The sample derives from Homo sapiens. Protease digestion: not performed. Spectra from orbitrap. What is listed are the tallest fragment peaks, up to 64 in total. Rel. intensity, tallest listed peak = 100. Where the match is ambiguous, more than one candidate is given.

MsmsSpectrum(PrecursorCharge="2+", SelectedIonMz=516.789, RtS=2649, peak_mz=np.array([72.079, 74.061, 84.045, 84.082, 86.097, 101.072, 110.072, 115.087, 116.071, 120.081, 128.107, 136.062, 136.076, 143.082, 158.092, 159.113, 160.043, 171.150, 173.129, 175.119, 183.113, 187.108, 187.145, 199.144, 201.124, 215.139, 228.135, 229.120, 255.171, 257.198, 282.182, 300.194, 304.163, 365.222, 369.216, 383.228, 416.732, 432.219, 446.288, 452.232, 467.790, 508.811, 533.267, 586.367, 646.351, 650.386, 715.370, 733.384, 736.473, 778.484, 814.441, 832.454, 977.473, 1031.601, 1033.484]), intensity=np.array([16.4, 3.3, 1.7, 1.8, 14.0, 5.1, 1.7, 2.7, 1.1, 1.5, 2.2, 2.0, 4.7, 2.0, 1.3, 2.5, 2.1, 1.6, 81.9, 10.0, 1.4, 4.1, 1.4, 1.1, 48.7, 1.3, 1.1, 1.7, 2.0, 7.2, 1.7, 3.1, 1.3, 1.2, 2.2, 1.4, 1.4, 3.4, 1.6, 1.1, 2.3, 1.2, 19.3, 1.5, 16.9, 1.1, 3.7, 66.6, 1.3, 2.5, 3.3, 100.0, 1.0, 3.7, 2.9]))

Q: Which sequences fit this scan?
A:
1. TVVSLTQER	confident

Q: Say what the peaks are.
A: 832.454 y7; 173.129 a2; 733.384 y6; 201.124 b2; 533.267 y4; 646.351 y5; 72.079 Imm-V; 86.097 Imm-L/I; 175.119 y1; 101.072 Imm-Q; 187.108 internal VS; 715.370 y6-H2O; 432.219 y3; 814.441 y7-H2O; 74.061 a1; 300.194 b3; 159.113 internal VS-CO; 369.216 b4-H2O; 84.045 Imm-E-H2O; 282.182 b3-H2O; 171.150 internal VV-CO; 416.732 y7++; 187.145 internal LT-CO; 183.113 b2-H2O; 304.163 y2; 215.139 internal LT; 158.092 y1-NH3; 199.144 internal VV

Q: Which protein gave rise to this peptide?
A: Phosphatidylcholine translocator ABCB4 (ABCB4, P21439), residues 905 to 913.

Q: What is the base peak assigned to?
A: m/z 832.454 is assigned as y7, that is, the last 7 residues (VSLTQER), charge 1+.